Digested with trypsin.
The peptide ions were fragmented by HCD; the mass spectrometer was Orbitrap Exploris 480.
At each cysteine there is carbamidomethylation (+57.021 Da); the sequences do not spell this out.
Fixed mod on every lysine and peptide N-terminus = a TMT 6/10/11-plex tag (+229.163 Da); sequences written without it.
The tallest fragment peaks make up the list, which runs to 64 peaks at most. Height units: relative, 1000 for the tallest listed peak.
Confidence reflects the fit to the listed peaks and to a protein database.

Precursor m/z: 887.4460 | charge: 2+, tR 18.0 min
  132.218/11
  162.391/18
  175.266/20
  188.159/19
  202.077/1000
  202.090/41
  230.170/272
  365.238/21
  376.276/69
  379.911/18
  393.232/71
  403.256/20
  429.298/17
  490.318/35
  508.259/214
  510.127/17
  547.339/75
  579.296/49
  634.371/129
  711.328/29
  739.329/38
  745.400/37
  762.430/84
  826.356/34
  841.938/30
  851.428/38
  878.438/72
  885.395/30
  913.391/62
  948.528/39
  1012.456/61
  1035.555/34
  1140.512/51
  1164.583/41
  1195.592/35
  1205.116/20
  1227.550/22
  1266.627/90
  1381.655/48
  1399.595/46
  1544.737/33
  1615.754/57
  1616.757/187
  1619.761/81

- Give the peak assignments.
  376.276 (y1+), 490.318 (y2+), 547.339 (y3+), 634.371 (y4+), 762.430 (y5+), 948.528 (y7+), 1035.555 (y8+), 1195.592 (y9+), 1266.627 (y10+), 1381.655 (y11+), 393.232 (b1+), 508.259 (b2+), 579.296 (b3+), 739.329 (b4+), 826.356 (b5+), 913.391 (b6+), 1012.456 (b7+), 1140.512 (b8+), 1227.550 (b9+), 745.400 (y5-NH3+), 365.238 (a1+), 711.328 (a4+), 885.395 (a6+), 878.438 (prec-H2O++), 230.170 (cleaved tag)

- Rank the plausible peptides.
  #1 YDACSSVQSGNK (prob. 99%)

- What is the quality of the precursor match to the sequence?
  The theoretical value, m/z 887.4457, yields a relative error of +0.3 ppm.

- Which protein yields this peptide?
  AraC family transcriptional regulator (EU348_07410, A0A411DKV9, Chryseobacterium indologenes), residues 189 to 200.

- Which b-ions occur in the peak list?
  b1, b2, b3, b4, b5, b6, b7, b8 and b9.

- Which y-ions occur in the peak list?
  y1, y2, y3, y4, y5, y7, y8, y9, y10 and y11.